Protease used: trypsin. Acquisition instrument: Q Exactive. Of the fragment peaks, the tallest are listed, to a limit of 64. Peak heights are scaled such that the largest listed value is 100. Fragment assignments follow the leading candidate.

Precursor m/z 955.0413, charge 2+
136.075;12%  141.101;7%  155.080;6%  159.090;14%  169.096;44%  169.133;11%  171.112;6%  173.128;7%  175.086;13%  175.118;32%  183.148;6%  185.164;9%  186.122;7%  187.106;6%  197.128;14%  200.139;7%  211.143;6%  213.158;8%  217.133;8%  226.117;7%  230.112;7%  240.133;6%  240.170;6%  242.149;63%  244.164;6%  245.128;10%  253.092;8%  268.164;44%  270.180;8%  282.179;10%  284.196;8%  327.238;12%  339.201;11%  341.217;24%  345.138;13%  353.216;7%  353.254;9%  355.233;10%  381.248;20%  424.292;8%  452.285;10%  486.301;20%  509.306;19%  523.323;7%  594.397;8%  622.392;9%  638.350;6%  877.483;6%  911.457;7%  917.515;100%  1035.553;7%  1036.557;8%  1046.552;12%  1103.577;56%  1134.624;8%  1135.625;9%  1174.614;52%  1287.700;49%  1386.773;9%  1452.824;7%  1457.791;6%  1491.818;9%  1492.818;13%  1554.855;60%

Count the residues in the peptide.
20 amino acid residues.

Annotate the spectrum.
internal PA-CO = 141.10 | internal PG = 155.08 | internal PA = 169.10 | internal GL = 171.11 | y1+ = 175.12 | internal LP-CO = 183.15 | internal VL-CO = 185.16 | internal LP = 211.14 | internal VL = 213.16 | b3+ = 242.15 | internal PAV = 268.16 | internal LPA = 282.18 | internal GLL = 284.20 | a4+ = 327.24 | internal VLAG = 341.22 | b4+ = 355.23 | internal GLLP = 381.25 | a5+ = 424.29 | b5+ = 452.29 | internal PAVLAG = 509.31 | b6+ = 523.32 | a7+ = 594.40 | b7+ = 622.39 | y9+ = 917.52 | y10+ = 1046.55 | y11+ = 1103.58 | y12+ = 1174.61 | y13+ = 1287.70 | y14+ = 1386.77 | y15+ = 1457.79 | y16+ = 1554.86

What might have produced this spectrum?
AGLLPAVLAGEPGGSLFLAR, 0.99

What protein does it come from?
Glutamate 5-kinase (proB, A0A0K2G8X7), residues 244 to 263.

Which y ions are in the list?
y1, y9, y10, y11, y12, y13, y14, y15 and y16.